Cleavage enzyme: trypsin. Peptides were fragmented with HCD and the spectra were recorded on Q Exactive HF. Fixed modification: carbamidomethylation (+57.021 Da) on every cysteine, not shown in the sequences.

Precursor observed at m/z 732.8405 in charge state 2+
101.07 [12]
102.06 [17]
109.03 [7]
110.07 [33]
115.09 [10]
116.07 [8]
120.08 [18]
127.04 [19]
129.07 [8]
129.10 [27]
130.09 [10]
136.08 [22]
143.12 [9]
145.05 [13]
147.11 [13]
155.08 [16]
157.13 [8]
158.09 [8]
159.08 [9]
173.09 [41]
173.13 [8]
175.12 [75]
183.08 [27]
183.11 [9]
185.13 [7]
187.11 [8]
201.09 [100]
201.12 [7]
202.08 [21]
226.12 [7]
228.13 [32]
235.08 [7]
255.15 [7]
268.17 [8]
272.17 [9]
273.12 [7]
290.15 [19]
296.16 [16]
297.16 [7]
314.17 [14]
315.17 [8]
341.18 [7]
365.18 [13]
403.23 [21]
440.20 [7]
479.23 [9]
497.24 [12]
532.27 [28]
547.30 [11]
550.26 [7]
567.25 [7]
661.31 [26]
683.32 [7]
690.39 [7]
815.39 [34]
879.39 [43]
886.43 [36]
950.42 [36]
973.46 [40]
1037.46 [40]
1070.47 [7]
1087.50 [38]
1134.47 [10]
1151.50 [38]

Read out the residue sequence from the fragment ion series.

Precursor m/z 732.8405 at 2+ works out to 1463.666 Da neutral mass.

y series, read from the C-terminus, beginning at water plus a proton (19.018):
y1 175.12: +156.10 = R
y2 290.15: +115.03 = D
y3 403.23: +113.08 = L/I
y4 532.27: +129.04 = E
y5 661.31: +129.04 = E
y7 879.39: +218.08 = possibly A + M(+15.99), or M + S
y8 950.42: +71.03 = A
y9 1037.46: +87.04 = S
y10 1151.50: +114.04 = N
Last y ion to whole peptide (MH+): 313.17 = unidentified residues

b series (read from the N-terminus; start 1.007, a proton):
b2 201.09: +200.08 = possibly A + E
b3 314.17: +113.08 = L/I

These singly charged ions give only part of the sequence: {200.08}LNSA{218.08}EELDR. L = Leu or Ile.

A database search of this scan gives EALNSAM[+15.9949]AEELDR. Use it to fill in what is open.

200.08 = EA (calculated 200.080)
218.08 = M[+15.9949]A (calculated 218.073)
The whole peptide comes to 1463.656 Da, against 1463.666 measured.

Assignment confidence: 99%
Peak labels: 175.12 [y1]; 290.15 [y2]; 403.23 [y3]; 532.27 [y4]; 661.31 [y5]; 879.39 [y7]; 440.20 [y7^2+]; 950.42 [y8]; 1037.46 [y9]; 1151.50 [y10]; 201.09 [b2]; 314.17 [b3]; 158.09 [y1-NH3]; 273.12 [y2-NH3]; 815.39 [y7-CH4SO]; 886.43 [y8-CH4SO]; 973.46 [y9-CH4SO]; 1087.50 [y10-CH4SO]; 1134.47 [y10-NH3]; 567.25 [y10-H2O^2+]; 183.08 [b2-H2O]; 296.16 [b3-H2O]; 497.24 [b5-H2O]; 102.06 [a1]; 173.09 [a2]; 157.13 [int AL-CO]; 159.08 [int SA]; 185.13 [int AL]; 202.08 [int NS]; 228.13 [int LN]; 297.16 [int LNS-H2O]; 315.17 [int LNS]